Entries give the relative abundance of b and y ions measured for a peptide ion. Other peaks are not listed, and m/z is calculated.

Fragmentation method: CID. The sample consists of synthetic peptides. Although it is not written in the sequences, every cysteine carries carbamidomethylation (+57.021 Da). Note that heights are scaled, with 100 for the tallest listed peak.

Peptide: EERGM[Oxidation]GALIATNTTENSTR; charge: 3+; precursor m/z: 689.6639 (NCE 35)
(239.124, 1%) [y4^2]
(259.092, 1%) [b2]
(276.167, 12%) [y2]
(303.646, 2%) [y5^2]
(354.170, 1%) [y6^2]
(363.199, 22%) [y3]
(374.158, 3%) [b7^2]
(404.693, 2%) [y7^2]
(415.194, 4%) [b3]
(430.700, 16%) [b8^2]
(461.715, 6%) [y8^2]
(472.215, 2%) [b4]
(477.242, 49%) [y4]
(487.242, 71%) [b9^2]
(512.239, 21%) [y9^2]
(522.761, 100%) [b10^2]
(547.757, 27%) [y10^2]
(573.285, 78%) [b11^2]
(604.299, 30%) [y11^2]
(606.284, 43%) [y5]
(619.250, 8%) [b5]
(630.306, 72%) [b12^2]
(660.841, 9%) [y12^2]
(680.830, 71%) [b13^2]
(696.360, 1%) [y13^2]
(707.332, 77%) [y6]
(724.871, 1%) [y14^2]
(731.354, 22%) [b14^2]
(747.309, 12%) [b7]
(795.875, 41%) [b15^2]
(808.380, 62%) [y7]
(826.899, 1%) [y16^2]
(852.896, 26%) [b16^2]
(860.393, 44%) [b8]
(896.413, 31%) [b17^2]
(922.422, 54%) [y8]
(946.936, 15%) [b18^2]
(969.471, 2%) [y18^2]
(973.477, 49%) [b9]
(1023.470, 51%) [y9]
(1044.514, 30%) [b10]
(1094.507, 29%) [y10]
(1145.562, 12%) [b11]
(1207.591, 4%) [y11]
(1259.605, 2%) [b12]
(1320.675, 1%) [y12]

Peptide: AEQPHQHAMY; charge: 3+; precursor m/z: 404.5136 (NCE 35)
(182.081, 65%) [y1]
(201.087, 43%) [b2]
(261.112, 1%) [y4^2]
(282.132, 3%) [b5^2]
(313.122, 15%) [y2]
(325.142, 1%) [y5^2]
(329.146, 7%) [b3]
(346.162, 2%) [b6^2]
(384.159, 7%) [y3]
(393.671, 21%) [y6^2]
(414.691, 7%) [b7^2]
(426.198, 1%) [b4]
(442.198, 46%) [y7^2]
(450.210, 60%) [b8^2]
(506.227, 86%) [y8^2]
(515.730, 100%) [b9^2]
(521.218, 1%) [y4]
(563.257, 1%) [b5]
(570.748, 42%) [y9^2]
(649.276, 2%) [y5]
(691.316, 1%) [b6]
(786.335, 2%) [y6]
(828.375, 1%) [b7]
(883.388, 1%) [y7]
(899.412, 1%) [b8]

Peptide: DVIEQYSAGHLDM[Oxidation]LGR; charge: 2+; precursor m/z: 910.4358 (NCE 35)
(328.187, 6%) [b3]
(345.224, 5%) [y3]
(457.229, 7%) [b4]
(457.729, 1%) [y8^2]
(492.260, 24%) [y4]
(493.248, 1%) [y9^2]
(536.764, 3%) [y10^2]
(585.288, 9%) [b5]
(607.287, 24%) [y5]
(607.296, 24%) [b11^2]
(618.296, 5%) [y11^2]
(664.810, 2%) [b12^2]
(682.325, 16%) [y12^2]
(720.371, 29%) [y6]
(738.327, 20%) [b13^2]
(746.846, 33%) [y13^2]
(748.351, 18%) [b6]
(794.869, 6%) [b14^2]
(803.388, 47%) [y14^2]
(823.380, 2%) [b15^2]
(835.383, 9%) [b7]
(852.922, 28%) [y15^2]
(857.430, 34%) [y7]
(914.451, 4%) [y8]
(963.442, 7%) [b9]
(985.488, 41%) [y9]
(1072.520, 100%) [y10]
(1100.501, 27%) [b10]
(1213.585, 25%) [b11]
(1235.584, 60%) [y11]
(1328.612, 37%) [b12]
(1363.642, 19%) [y12]
(1475.647, 10%) [b13]
(1492.685, 14%) [y13]
(1588.731, 9%) [b14]
(1605.769, 1%) [y14]
(1645.753, 8%) [b15]

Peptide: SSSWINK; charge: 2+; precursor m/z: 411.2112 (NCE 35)
(147.113, 15%) [y1]
(175.071, 29%) [b2]
(261.156, 13%) [y2]
(262.103, 2%) [b3]
(324.179, 7%) [y5^2]
(367.695, 3%) [y6^2]
(374.240, 15%) [y3]
(448.183, 4%) [b4]
(560.319, 18%) [y4]
(561.267, 14%) [b5]
(647.351, 100%) [y5]
(675.310, 5%) [b6]
(734.383, 4%) [y6]

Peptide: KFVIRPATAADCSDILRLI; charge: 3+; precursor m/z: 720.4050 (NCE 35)
(245.186, 1%) [y2]
(276.171, 1%) [b2]
(314.231, 1%) [y5^2]
(322.716, 1%) [b5^2]
(371.242, 1%) [b6^2]
(375.239, 1%) [b3]
(401.287, 5%) [y3]
(415.261, 1%) [y7^2]
(457.285, 1%) [b8^2]
(488.323, 1%) [b4]
(492.803, 2%) [b9^2]
(495.276, 2%) [y8^2]
(514.371, 11%) [y4]
(528.322, 3%) [b10^2]
(552.790, 1%) [y9^2]
(585.835, 8%) [b11^2]
(588.308, 1%) [y10^2]
(623.827, 1%) [y11^2]
(627.455, 12%) [y5]
(644.424, 3%) [b5]
(665.850, 4%) [b12^2]
(674.350, 1%) [y12^2]
(709.366, 4%) [b13^2]
(709.869, 4%) [y13^2]
(741.477, 1%) [b6]
(742.482, 8%) [y6]
(758.395, 6%) [y14^2]
(766.880, 13%) [b14^2]
(812.514, 1%) [b7]
(823.422, 8%) [b15^2]
(829.514, 11%) [y7]
(836.446, 5%) [y15^2]
(879.964, 7%) [b16^2]
(892.988, 14%) [y16^2]
(913.562, 1%) [b8]
(942.522, 43%) [y17^2]
(958.015, 9%) [b17^2]
(984.599, 2%) [b9]
(989.545, 12%) [y8]
(1014.557, 6%) [b18^2]
(1016.056, 100%) [y18^2]
(1055.636, 3%) [b10]
(1104.572, 4%) [y9]
(1170.663, 2%) [b11]
(1175.609, 1%) [y10]
(1246.646, 1%) [y11]
(1330.694, 1%) [b12]
(1347.694, 1%) [y12]
(1417.726, 1%) [b13]
(1418.731, 1%) [y13]
(1515.784, 1%) [y14]
(1532.753, 1%) [b14]

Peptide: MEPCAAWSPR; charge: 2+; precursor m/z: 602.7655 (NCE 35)
(175.119, 1%) [y1]
(261.090, 4%) [b2]
(272.172, 2%) [y2]
(358.143, 1%) [b3]
(359.204, 6%) [y3]
(424.198, 1%) [y7^2]
(472.724, 100%) [y8^2]
(518.174, 1%) [b4]
(537.245, 1%) [y9^2]
(545.283, 2%) [y4]
(589.211, 1%) [b5]
(616.320, 2%) [y5]
(660.248, 2%) [b6]
(687.357, 1%) [y6]
(846.327, 5%) [b7]
(847.388, 2%) [y7]
(933.359, 2%) [b8]
(944.441, 17%) [y8]
(1030.412, 1%) [b9]
(1073.483, 1%) [y9]

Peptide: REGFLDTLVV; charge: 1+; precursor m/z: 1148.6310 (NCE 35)
(330.239, 1%) [y3]
(343.172, 1%) [b3]
(431.286, 1%) [y4]
(490.241, 2%) [b4]
(546.313, 1%) [y5]
(603.325, 6%) [b5]
(659.397, 1%) [y6]
(718.352, 100%) [b6]
(806.466, 1%) [y7]
(819.400, 3%) [b7]
(863.487, 1%) [y8]
(932.484, 5%) [b8]
(992.530, 1%) [y9]
(1031.552, 14%) [b9]

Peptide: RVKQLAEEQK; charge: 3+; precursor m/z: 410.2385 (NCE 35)
(138.089, 1%) [y2^2]
(147.113, 18%) [y1]
(192.640, 2%) [b3^2]
(256.177, 28%) [b2]
(256.669, 28%) [b4^2]
(267.132, 1%) [y4^2]
(275.171, 35%) [y2]
(302.650, 5%) [y5^2]
(313.211, 26%) [b5^2]
(348.729, 11%) [b6^2]
(359.193, 7%) [y6^2]
(384.272, 69%) [b3]
(404.214, 86%) [y3]
(413.251, 3%) [b7^2]
(423.222, 3%) [y7^2]
(477.772, 72%) [b8^2]
(487.269, 8%) [y8^2]
(512.330, 24%) [b4]
(533.257, 100%) [y4]
(536.803, 6%) [y9^2]
(541.801, 71%) [b9^2]
(604.294, 78%) [y5]
(625.414, 9%) [b5]
(696.452, 5%) [b6]
(717.378, 27%) [y6]
(825.494, 3%) [b7]
(845.436, 1%) [y7]
(954.537, 3%) [b8]
(973.531, 1%) [y8]

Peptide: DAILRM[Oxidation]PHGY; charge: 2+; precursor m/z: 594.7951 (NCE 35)
(182.081, 4%) [y1]
(187.071, 5%) [b2]
(239.103, 7%) [y2]
(285.174, 1%) [b5^2]
(300.155, 19%) [b3]
(358.692, 2%) [b6^2]
(376.162, 13%) [y3]
(388.679, 2%) [y6^2]
(407.218, 2%) [b7^2]
(413.239, 12%) [b4]
(445.221, 22%) [y7^2]
(473.214, 17%) [y4]
(475.747, 100%) [b8^2]
(504.258, 72%) [b9^2]
(537.282, 57%) [y9^2]
(569.341, 28%) [b5]
(620.250, 10%) [y5]
(716.376, 51%) [b6]
(776.351, 29%) [y6]
(813.429, 4%) [b7]
(889.435, 32%) [y7]
(950.488, 9%) [b8]
(1002.519, 4%) [y8]
(1007.509, 1%) [b9]
(1073.556, 1%) [y9]

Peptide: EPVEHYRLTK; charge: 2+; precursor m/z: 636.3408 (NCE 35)
(227.103, 1%) [b2]
(248.160, 4%) [y2]
(296.640, 1%) [b5^2]
(326.171, 1%) [b3]
(361.245, 8%) [y3]
(378.172, 1%) [b6^2]
(409.238, 13%) [y6^2]
(455.214, 2%) [b4]
(456.222, 1%) [b7^2]
(473.759, 8%) [y7^2]
(512.764, 2%) [b8^2]
(517.346, 10%) [y4]
(523.293, 13%) [y8^2]
(563.288, 74%) [b9^2]
(571.819, 100%) [y9^2]
(592.273, 5%) [b5]
(680.409, 15%) [y5]
(755.336, 2%) [b6]
(817.468, 18%) [y6]
(911.437, 3%) [b7]
(946.510, 10%) [y7]
(1024.521, 2%) [b8]
(1045.579, 3%) [y8]
(1125.569, 8%) [b9]
(1142.632, 2%) [y9]

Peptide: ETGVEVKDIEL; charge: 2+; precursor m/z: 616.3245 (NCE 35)
(231.098, 3%) [b2]
(261.145, 12%) [y2]
(288.119, 2%) [b3]
(309.179, 1%) [y5^2]
(372.200, 1%) [b7^2]
(374.229, 2%) [y3]
(387.187, 11%) [b4]
(423.234, 1%) [y7^2]
(429.714, 1%) [b8^2]
(486.256, 39%) [b9^2]
(489.255, 2%) [y4]
(501.279, 3%) [y9^2]
(516.230, 11%) [b5]
(550.777, 100%) [b10^2]
(716.419, 34%) [y6]
(743.393, 3%) [b7]
(845.461, 62%) [y7]
(858.420, 5%) [b8]
(944.530, 4%) [y8]
(971.504, 54%) [b9]
(1001.551, 18%) [y9]
(1100.547, 33%) [b10]
(1102.599, 1%) [y10]

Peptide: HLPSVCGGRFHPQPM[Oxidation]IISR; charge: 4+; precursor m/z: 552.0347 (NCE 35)
(175.119, 1%) [y1]
(188.121, 1%) [y3^2]
(251.150, 19%) [b2]
(262.151, 1%) [y2]
(318.181, 4%) [y5^2]
(365.531, 3%) [y9^3]
(366.707, 18%) [y6^2]
(371.187, 2%) [b10^3]
(375.235, 3%) [y3]
(376.181, 2%) [b7^2]
(404.692, 2%) [b8^2]
(414.553, 1%) [y10^3]
(416.873, 3%) [b11^3]
(430.737, 2%) [y7^2]
(435.235, 15%) [b4]
(449.224, 3%) [b12^3]
(466.587, 1%) [y11^3]
(479.263, 40%) [y8^2]
(482.743, 10%) [b9^2]
(485.594, 4%) [y12^3]
(488.319, 9%) [y4]
(491.910, 27%) [b13^3]
(524.261, 12%) [b14^3]
(534.303, 32%) [b5]
(556.277, 1%) [b10^2]
(573.273, 1%) [b15^3]
(610.968, 8%) [b16^3]
(624.806, 57%) [b11^2]
(635.354, 2%) [y5]
(652.329, 100%) [y17^3]
(673.333, 3%) [b12^2]
(677.673, 4%) [b18^3]
(694.334, 1%) [b6]
(699.377, 2%) [y11^2]
(727.888, 3%) [y12^2]
(732.407, 24%) [y6]
(737.362, 19%) [b13^2]
(751.356, 1%) [b7]
(756.399, 2%) [y13^2]
(785.888, 1%) [b14^2]
(836.414, 2%) [y14^2]
(859.406, 1%) [b15^2]
(860.466, 2%) [y7]
(885.948, 1%) [y15^2]
(929.464, 1%) [y16^2]
(957.519, 2%) [y8]
(964.478, 1%) [b9]
(972.490, 1%) [b17^2]
(1016.006, 1%) [b18^2]
(1034.533, 1%) [y18^2]
(1111.547, 1%) [b10]
(1248.605, 1%) [b11]

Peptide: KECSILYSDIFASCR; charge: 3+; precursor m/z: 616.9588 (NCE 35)
(175.119, 1%) [y1]
(211.594, 1%) [y3^2]
(247.113, 1%) [y4^2]
(253.107, 2%) [b4^2]
(258.145, 2%) [b2]
(320.647, 13%) [y5^2]
(335.150, 21%) [y2]
(366.191, 2%) [b6^2]
(377.189, 7%) [y6^2]
(418.175, 1%) [b3]
(422.182, 62%) [y3]
(434.703, 3%) [y7^2]
(447.723, 2%) [b7^2]
(478.219, 7%) [y8^2]
(493.219, 62%) [y4]
(505.208, 2%) [b4]
(548.753, 18%) [b9^2]
(559.750, 10%) [y9^2]
(605.295, 40%) [b10^2]
(640.287, 100%) [y5]
(714.347, 34%) [b12^2]
(731.376, 7%) [b6]
(753.371, 8%) [y6]
(757.863, 19%) [b13^2]
(837.879, 7%) [b14^2]
(860.887, 2%) [y14^2]
(868.398, 5%) [y7]
(894.439, 5%) [b7]
(955.430, 2%) [y8]
(981.471, 3%) [b8]
(1096.498, 10%) [b9]
(1118.494, 1%) [y9]
(1209.582, 7%) [b10]
(1231.578, 1%) [y10]
(1356.650, 1%) [b11]